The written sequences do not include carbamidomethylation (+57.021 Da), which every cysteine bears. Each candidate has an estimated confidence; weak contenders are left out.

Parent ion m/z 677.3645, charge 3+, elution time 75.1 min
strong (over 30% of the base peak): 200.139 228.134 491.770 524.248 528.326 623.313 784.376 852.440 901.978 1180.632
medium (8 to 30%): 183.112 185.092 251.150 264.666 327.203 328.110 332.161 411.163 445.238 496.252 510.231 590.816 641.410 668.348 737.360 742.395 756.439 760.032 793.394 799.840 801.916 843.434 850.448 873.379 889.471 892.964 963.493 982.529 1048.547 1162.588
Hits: {"NLVTGDHIPTPQ[Deamidated]DLPQRK": "99%"}
Mods: deamidation on Q12
Calculated mass: 2029.0593 Da
Intensity explained: 70%
Bond coverage: 9 of 17
Species: Homo sapiens
Observed mass: 2029.072 Da
Peak labels: a(2) 200.14, b(2) 228.13, int HI 251.15, y(4)++ 264.67, b(3) 327.20, int TGDH 411.16, y(8)++ 491.77, y(4) 528.33, y(10)++ 590.82, y(5) 641.41, b(7) 737.36, y(6) 756.44, y(14)-NH3++ 793.39, y(14)++ 801.92, y(15)-H2O++ 843.43, b(8) 850.45, y(15)++ 852.44, y(16)-H2O++ 892.96, y(16)++ 901.98, y(8) 982.53, b(10) 1048.55, y(10) 1180.63

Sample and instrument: Sample source (organism): Homo sapiens. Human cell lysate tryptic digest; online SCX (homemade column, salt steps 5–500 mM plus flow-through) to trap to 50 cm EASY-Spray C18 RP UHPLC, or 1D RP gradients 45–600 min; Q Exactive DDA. Experimental condition: run type: fraction series; material: cell lysate tryptic digest; method: 2D SCX-RP UHPLC-MS/MS, long gradients; fraction: SCX 100 mM salt step. The proteins had been digested by trypsin. Fragmentation used: HCD.